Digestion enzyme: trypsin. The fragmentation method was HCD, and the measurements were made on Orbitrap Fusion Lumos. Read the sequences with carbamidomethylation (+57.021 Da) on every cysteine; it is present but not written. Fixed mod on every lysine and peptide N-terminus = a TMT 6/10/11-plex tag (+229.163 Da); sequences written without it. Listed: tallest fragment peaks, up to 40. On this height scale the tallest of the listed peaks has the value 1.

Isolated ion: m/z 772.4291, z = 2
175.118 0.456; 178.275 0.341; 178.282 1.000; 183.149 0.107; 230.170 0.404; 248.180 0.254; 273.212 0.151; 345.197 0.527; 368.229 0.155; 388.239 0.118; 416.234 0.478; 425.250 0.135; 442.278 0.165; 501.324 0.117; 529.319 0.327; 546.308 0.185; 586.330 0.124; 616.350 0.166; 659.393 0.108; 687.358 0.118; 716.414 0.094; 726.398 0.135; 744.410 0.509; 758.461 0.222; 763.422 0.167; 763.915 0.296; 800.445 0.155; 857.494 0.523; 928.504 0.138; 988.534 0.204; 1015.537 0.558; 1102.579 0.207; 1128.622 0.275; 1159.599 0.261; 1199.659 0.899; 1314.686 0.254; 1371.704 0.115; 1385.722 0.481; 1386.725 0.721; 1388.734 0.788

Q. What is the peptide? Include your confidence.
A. DALSQLMNGPIR
Match confidence: confident

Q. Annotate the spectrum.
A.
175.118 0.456 y1+; 178.275 0.341 ?; 178.282 1.000 ?; 183.149 0.107 ?; 230.170 0.404 cleaved tag; 248.180 0.254 ?; 273.212 0.151 ?; 345.197 0.527 b1+; 368.229 0.155 y3-NH3+; 388.239 0.118 a2+; 416.234 0.478 b2+; 425.250 0.135 y4-NH3+; 442.278 0.165 y4+; 501.324 0.117 a3+; 529.319 0.327 b3+; 546.308 0.185 ?; 586.330 0.124 ?; 616.350 0.166 b4+; 659.393 0.108 ?; 687.358 0.118 y6+; 716.414 0.094 a5+; 726.398 0.135 b5-H2O+; 744.410 0.509 b5+; 758.461 0.222 ?; 763.422 0.167 precursor-H2O++; 763.915 0.296 precursor-NH3++; 800.445 0.155 y7+; 857.494 0.523 b6+; 928.504 0.138 y8+; 988.534 0.204 b7+; 1015.537 0.558 y9+; 1102.579 0.207 b8+; 1128.622 0.275 y10+; 1159.599 0.261 b9+; 1199.659 0.899 y11+; 1314.686 0.254 ?; 1371.704 0.115 ?; 1385.722 0.481 ?; 1386.725 0.721 ?; 1388.734 0.788 ?

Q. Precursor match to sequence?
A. We calculate m/z 772.4268, so the error is +2.9 ppm.

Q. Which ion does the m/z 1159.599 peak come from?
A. The identity of the m/z 1159.599 peak is b9+: the first 9 residues (DALSQLMNG), charge 1+.

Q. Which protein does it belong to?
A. Carboxypeptidase (SCPEP1, A0A8C0MW29, Canis lupus), residues 304 to 315.